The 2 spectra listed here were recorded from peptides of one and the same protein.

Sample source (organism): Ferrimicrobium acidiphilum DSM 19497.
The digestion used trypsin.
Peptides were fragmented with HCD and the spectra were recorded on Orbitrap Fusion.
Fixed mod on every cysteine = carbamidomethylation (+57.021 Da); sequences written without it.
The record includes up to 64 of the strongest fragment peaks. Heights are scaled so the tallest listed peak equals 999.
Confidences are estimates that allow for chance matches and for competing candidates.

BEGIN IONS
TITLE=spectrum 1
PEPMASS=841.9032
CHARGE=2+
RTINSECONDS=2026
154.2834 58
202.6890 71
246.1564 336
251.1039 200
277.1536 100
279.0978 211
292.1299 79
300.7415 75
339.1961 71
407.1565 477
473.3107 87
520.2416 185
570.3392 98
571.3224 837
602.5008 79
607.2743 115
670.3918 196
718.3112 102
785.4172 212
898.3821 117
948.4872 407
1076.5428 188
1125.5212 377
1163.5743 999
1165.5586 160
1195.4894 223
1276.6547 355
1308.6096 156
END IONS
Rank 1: DYQISQYDVPIN(deam)AR
Match confidence: fairly confident, 95%
Assignments: 246.1564: y2, 251.1039: a2, 279.0978: b2, 292.1299: int YQ, 407.1565: b3, 520.2416: b4, 571.3224: y5, 607.2743: b5, 670.3918: y6, 718.3112: b6-NH3, 785.4172: y7, 948.4872: y8, 1076.5428: y9, 1163.5743: y10, 1276.6547: y11

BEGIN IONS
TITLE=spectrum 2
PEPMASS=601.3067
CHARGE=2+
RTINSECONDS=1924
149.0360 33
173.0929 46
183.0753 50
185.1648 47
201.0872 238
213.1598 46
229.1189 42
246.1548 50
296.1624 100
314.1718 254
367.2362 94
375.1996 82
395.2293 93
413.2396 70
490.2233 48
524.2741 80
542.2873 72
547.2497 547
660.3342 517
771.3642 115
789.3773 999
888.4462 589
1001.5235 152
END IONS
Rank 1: Q(deam)ALVELGDEAR
Match confidence: confident, 98%
Assignments: 173.0929: a2, 183.0753: b2-H2O, 185.1648: int LV-CO, 201.0872: b2, 213.1598: int LV, 229.1189: int VE, 246.1548: y2, 296.1624: b3-H2O, 314.1718: b3, 375.1996: y3, 395.2293: b4-H2O, 413.2396: b4, 490.2233: y4, 524.2741: b5-H2O, 542.2873: b5, 547.2497: y5, 660.3342: y6, 771.3642: y7-H2O, 789.3773: y7, 888.4462: y8, 1001.5235: y9

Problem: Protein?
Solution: Aspartyl/glutamyl-tRNA(Asn/Gln) amidotransferase subunit B (gatB, A0A0D8FYL8).

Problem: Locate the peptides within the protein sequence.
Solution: DYQISQYDVPINAR (98-111), QALVELGDEAR (473-483).

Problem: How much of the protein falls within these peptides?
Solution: 25 of 487 residues; coverage 5%.